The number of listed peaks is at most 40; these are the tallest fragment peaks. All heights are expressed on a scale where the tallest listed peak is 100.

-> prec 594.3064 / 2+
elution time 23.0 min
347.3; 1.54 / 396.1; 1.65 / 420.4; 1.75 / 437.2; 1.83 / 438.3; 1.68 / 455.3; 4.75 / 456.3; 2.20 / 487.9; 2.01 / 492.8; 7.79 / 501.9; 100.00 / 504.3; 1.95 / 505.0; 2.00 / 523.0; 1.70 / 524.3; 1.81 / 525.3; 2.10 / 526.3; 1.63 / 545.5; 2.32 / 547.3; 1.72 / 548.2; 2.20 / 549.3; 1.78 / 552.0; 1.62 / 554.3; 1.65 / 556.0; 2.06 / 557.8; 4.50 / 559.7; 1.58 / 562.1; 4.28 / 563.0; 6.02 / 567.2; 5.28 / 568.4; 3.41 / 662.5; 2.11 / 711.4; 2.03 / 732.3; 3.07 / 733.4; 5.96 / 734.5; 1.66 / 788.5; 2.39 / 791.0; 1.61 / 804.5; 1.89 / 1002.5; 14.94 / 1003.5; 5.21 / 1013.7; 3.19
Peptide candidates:
- GQPTAADVTTAR (confident, 99%)
PTMs: none; Chemical formula: C48H82N16O19; Explained intensity: 62%; Cleavages seen: 4 of 11; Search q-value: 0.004; From protein: Tetratricopeptide repeat protein (MXAN_3329, Q1D745)
What each peak is:
347.3; 1.54 y3 / 396.1; 1.65 unassigned / 420.4; 1.75 unassigned / 437.2; 1.83 unassigned / 438.3; 1.68 unassigned / 455.3; 4.75 b5 / 456.3; 2.20 unassigned / 487.9; 2.01 unassigned / 492.8; 7.79 unassigned / 501.9; 100.00 y10 2+ / 504.3; 1.95 unassigned / 505.0; 2.00 unassigned / 523.0; 1.70 unassigned / 524.3; 1.81 unassigned / 525.3; 2.10 unassigned / 526.3; 1.63 unassigned / 545.5; 2.32 unassigned / 547.3; 1.72 unassigned / 548.2; 2.20 unassigned / 549.3; 1.78 unassigned / 552.0; 1.62 unassigned / 554.3; 1.65 unassigned / 556.0; 2.06 unassigned / 557.8; 4.50 unassigned / 559.7; 1.58 unassigned / 562.1; 4.28 unassigned / 563.0; 6.02 unassigned / 567.2; 5.28 unassigned / 568.4; 3.41 unassigned / 662.5; 2.11 y6 / 711.4; 2.03 unassigned / 732.3; 3.07 unassigned / 733.4; 5.96 y7 / 734.5; 1.66 y7 isotope / 788.5; 2.39 unassigned / 791.0; 1.61 unassigned / 804.5; 1.89 unassigned / 1002.5; 14.94 y10 / 1003.5; 5.21 y10 isotope / 1013.7; 3.19 unassigned

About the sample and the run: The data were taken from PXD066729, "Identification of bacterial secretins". Recorded for this sample: organism: Microcoleus autumnalis (Phormidium autumnale); material: cell envelope. Digestion: trypsin. Measured on LTQ Orbitrap Elite (CID). MS2 resolution: low (0.5 m/z tolerance).